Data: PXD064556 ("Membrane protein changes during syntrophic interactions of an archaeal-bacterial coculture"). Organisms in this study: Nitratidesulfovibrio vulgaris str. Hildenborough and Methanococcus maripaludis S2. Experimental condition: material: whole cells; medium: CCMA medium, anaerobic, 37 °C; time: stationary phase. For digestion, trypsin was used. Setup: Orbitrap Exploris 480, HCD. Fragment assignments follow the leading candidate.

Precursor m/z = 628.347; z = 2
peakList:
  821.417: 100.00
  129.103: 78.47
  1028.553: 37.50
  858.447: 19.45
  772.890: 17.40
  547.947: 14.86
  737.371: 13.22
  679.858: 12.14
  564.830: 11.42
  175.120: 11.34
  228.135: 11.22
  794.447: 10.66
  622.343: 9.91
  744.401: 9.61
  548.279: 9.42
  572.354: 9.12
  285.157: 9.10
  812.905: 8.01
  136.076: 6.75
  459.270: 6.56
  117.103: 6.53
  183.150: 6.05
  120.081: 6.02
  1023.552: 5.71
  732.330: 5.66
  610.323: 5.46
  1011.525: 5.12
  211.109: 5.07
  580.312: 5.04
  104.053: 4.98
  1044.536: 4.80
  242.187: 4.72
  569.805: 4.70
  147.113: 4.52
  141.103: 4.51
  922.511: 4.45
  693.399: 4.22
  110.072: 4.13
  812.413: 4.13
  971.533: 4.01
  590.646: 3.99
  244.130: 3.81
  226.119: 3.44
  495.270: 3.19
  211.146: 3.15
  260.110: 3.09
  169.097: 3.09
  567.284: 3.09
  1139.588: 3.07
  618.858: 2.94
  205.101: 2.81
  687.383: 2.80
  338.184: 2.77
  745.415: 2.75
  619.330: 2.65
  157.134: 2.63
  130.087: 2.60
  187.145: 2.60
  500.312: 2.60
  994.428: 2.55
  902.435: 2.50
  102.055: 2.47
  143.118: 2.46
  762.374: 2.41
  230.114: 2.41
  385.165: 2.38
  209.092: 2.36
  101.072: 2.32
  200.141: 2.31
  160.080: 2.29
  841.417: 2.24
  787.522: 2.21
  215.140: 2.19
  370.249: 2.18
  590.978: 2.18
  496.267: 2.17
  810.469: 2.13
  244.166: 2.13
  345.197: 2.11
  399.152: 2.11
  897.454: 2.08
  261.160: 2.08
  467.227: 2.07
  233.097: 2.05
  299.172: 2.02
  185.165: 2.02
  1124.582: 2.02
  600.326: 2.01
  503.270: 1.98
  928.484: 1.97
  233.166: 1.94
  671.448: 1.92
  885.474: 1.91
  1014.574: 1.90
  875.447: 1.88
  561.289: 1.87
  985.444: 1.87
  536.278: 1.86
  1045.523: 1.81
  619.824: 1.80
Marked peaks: 101.07: immonium Q | 175.12: y1 | 200.14: a2 | 211.11: b2-NH3 | 228.14: b2 | 285.16: b3 | 299.17: internal-QGL | 459.27: y4 | 569.81: y11-H2O++ | 572.35: y5 | 687.38: y6 | 744.40: y7 | 841.42: y8-NH3 | 858.45: y8 | 971.53: y9 | 1011.53: y10-NH3 | 1028.55: y10 | 1139.59: y11-NH3
Peptide matches:
1. VQGLNGDIGNLR [secure]
Modifications: none; Molecular formula: C52H90N18O18; Theoretical neutral mass: 1254.6680 Da; Bond coverage: 8 of 11; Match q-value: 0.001; Organism: Nitratidesulfovibrio vulgaris
Another precursor seems to contribute: MTTQTIIEYR (2+, m/z 628.32): 233.10: b2 | 338.18: y2 | 467.23: y3 | 580.31: y4 | 693.40: y5 | 794.45: y6 | 1023.55: y8